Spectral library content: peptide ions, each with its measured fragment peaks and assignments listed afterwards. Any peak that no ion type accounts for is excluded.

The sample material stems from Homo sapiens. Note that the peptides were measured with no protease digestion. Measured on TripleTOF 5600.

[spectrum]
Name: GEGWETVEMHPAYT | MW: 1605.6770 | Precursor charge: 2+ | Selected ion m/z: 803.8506
        mz     Height        Ion
   110.071       67.2     imm. H
   136.074       33.7     imm. Y
   159.091      100.0     imm. W
   187.071       38.4        b2+
   201.120       29.9    int(TV)
   216.104       45.6        a3+
   216.113       54.1 int(GW-CO)
   235.109       29.2    int(AY)
   244.089       31.7        b3+
   244.104       82.5    int(GW)
   269.104       23.8    int(MH)
   283.128       42.3        y2+
   332.161       30.1   int(PAY)
   398.144       32.8   int(EMH)
   451.214       75.6        y4+
   570.261       53.3    y5-H2O+
   588.282       31.0        y5+
   719.318       23.8        y6+
   848.358       24.3        y7+
   947.428       35.2        y8+
  1048.483       81.2        y9+
  1177.538       89.1       y10+
  1606.682       43.6 precursor+
Probability: 0.99

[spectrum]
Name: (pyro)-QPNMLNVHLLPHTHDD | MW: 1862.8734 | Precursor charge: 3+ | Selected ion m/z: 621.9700
        mz     Height        Ion
   110.074       21.6     imm. H
   181.098       11.3        a2+
   209.088       11.5        b2+
   235.114       21.4    int(PH)
   239.115       10.2    int(HT)
   251.148        8.5    int(HL)
   253.095        8.7    int(HD)
   323.134      100.0        b3+
   386.136       13.4        y3+
   454.172       12.8        b4+
   464.267        8.9  int(LNVH)
   487.178       13.9        y4+
   703.277        9.4    y6-H2O+
   721.287       22.8        y6+
   834.383       10.4        y7+
  1297.632        9.0       y11+
  1410.719       23.3       y12+
Probability: 0.99